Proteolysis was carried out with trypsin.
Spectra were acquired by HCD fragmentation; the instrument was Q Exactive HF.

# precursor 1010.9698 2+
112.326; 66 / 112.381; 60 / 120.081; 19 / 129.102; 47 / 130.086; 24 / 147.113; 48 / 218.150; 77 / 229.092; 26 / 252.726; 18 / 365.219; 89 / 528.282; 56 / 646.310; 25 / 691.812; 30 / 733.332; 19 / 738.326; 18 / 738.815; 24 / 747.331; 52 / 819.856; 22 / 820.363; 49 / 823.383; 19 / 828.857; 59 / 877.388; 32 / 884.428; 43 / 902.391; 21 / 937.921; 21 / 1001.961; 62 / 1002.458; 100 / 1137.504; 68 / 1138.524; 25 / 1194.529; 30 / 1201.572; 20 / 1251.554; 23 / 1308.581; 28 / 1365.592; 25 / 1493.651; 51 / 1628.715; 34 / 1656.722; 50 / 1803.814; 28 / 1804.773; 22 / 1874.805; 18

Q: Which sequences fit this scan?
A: GGNFGGRSSGPYGGGGQYFAK, probability 99%

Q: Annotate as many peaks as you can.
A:
* 1002.46 = p-NH3^2
* 365.22 = y3
* 218.15 = y2
* 1137.50 = b12
* 1001.96 = p-H2O^2
* 828.86 = b18^2
* 528.28 = y4
* 747.33 = b17^2
* 1493.65 = b17
* 1656.72 = b18
* 820.36 = b9
* 147.11 = y1
* 129.10 = y1-H2O
* 884.43 = y9
* 1628.72 = y17-NH3
* 877.39 = b10
* 1194.53 = b13
* 1308.58 = b15
* 1803.81 = b19
* 229.09 = b3
* 646.31 = b7
* 1365.59 = b16
* 738.82 = b17-NH3^2
* 130.09 = y1-NH3
* 1251.55 = b14
* 819.86 = b18-H2O^2
* 902.39 = b19^2
* 937.92 = b20^2
* 1201.57 = y12
* 733.33 = b8
* 823.38 = y17^2
* 120.08 = imm. F
* 1874.81 = b20
* 738.33 = b17-H2O^2

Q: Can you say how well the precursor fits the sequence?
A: Theoretical m/z 1010.9666; mass error +3.1 ppm.